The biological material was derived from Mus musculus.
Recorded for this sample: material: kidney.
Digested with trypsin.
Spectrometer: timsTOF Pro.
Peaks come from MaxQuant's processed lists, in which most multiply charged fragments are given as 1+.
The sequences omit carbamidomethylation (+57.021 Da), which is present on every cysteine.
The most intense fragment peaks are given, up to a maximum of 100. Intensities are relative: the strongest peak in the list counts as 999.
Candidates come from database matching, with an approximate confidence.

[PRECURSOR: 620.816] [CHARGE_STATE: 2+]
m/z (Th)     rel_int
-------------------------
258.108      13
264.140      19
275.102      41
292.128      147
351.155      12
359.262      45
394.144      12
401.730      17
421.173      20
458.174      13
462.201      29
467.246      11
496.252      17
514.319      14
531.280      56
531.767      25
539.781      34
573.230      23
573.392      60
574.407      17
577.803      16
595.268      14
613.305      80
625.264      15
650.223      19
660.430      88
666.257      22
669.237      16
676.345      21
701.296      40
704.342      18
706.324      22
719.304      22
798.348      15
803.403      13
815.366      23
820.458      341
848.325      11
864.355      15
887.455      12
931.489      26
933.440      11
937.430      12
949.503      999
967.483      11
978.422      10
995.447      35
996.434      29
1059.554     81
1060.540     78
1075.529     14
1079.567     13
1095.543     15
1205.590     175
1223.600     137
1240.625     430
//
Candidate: YQECSK(+86.04)IVK
Estimated confidence: 0.90
Molecular formula: C54H89N13O18S; Theoretical neutral mass: 1239.6169 Da; Matched intensity: 71%; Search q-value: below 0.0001; Protein: Serine/threonine-protein phosphatase 5 (Ppp5c, Q60676); Protein positions: 136-144; Observed mass: 1239.617 Da; Order taken from the database: Y1-Q2, V8-K9
Peak assignments: 949.503 y7, 1240.625 precursor, 820.458 y6, 292.128 b2, 660.430 y5, 1059.554 y8-H2O, 1060.540 y8-NH3, 573.392 y4, 359.262 y3, 275.102 b2-NH3, 995.447 b7, 462.201 internal-CSK(+86.04), 931.489 y7-H2O, 421.173 b3, 650.223 b5-H2O, 401.730 y6-H2O++, 864.355 b6-H2O, 514.319 internal-SK(+86.04)IV, 258.108 internal-QE, 978.422 b7-NH3